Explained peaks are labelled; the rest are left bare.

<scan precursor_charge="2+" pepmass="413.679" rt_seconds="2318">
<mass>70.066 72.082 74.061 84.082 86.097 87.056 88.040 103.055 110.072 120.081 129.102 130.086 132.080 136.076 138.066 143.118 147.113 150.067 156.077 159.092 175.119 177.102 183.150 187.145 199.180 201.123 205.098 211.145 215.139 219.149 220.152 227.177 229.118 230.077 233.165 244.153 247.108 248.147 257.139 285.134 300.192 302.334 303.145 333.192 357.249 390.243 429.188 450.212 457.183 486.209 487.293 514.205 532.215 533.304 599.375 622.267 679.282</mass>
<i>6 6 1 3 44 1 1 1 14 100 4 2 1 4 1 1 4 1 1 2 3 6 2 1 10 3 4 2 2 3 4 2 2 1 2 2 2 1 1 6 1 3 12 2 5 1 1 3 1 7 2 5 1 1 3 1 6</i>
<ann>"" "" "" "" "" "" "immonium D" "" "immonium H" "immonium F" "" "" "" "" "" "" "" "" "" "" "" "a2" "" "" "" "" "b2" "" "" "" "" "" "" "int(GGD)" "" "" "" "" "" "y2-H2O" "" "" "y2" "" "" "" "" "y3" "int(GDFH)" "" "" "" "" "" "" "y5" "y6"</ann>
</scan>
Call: FGGDFHF (0.95)
Modified residues: none
Elemental formula: C41H47N9O10
Calculated mass: 825.3446 Da
Bonds covered: 4 of 6
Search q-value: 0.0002
Protein match: Casein kinase I (QR46_3910, A0A132NQ19)
Neutral mass: 825.343 Da
Order taken from the database: G3-D4, H6-F7

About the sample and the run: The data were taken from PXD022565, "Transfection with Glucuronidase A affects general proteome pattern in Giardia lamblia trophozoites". Sample organism: Giardia duodenalis assemblage B. Recorded for this sample: strain: WBC6; material: trophozoites; genotype: wild type (untransfected); medium: modified TYI-S-33. The sample was digested using trypsin. Instrument: Q Exactive HF (fragmentation by HCD).